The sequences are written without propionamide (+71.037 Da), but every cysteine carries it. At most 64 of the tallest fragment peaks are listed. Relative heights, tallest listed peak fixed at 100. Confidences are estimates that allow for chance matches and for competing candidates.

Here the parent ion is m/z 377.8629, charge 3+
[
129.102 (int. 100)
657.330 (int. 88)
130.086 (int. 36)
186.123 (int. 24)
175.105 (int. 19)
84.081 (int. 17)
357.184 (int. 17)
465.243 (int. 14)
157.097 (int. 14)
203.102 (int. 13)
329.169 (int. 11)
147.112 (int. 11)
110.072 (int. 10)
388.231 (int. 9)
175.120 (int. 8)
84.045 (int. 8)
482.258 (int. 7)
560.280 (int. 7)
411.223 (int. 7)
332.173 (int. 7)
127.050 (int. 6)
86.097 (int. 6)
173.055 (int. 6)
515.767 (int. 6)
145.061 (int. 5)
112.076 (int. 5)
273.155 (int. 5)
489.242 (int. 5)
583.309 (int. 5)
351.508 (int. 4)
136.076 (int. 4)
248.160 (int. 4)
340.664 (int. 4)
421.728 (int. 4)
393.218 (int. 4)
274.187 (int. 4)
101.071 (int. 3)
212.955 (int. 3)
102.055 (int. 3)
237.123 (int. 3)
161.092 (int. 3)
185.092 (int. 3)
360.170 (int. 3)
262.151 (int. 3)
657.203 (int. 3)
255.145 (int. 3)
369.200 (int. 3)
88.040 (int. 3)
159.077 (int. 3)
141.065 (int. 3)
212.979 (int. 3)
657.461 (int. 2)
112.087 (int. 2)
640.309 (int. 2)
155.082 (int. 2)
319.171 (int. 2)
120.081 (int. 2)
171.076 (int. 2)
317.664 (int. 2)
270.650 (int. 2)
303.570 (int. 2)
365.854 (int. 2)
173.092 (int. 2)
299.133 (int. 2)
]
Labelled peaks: y6 at 657.330; a2 at 175.105; imm. K-NH3 at 84.081; y9 2+ at 465.243; b2 at 203.102; y6 2+ at 329.169; y3 at 388.231; y1 at 175.120; y5 at 560.280; y10 2+ at 515.767; int(SGK) at 273.155; y8 2+ at 421.728; y7 2+ at 393.218; y2 at 274.187; b2-H2O at 185.092; int(SGK-H2O) at 255.145; imm. D at 88.040; imm. R-NH3 at 112.087; y6-NH3 at 640.309
Potential peptides:
#1 TTSGKPGDNVR | very high
Monoisotopic mass: 1130.5680 Da
Precursor error: -1.0 ppm
Bonds covered: 9 of 10
Observed mass: 1130.567 Da
Order not shown by the fragments: G7-D8

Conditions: The origin of the sample is Bos taurus. Sample details: strain: German Holstein; material: kidney cortex and medulla; medium: total mixed ration, 15% crude protein. The proteins were cleaved with trypsin. Data were collected on Q Exactive HF.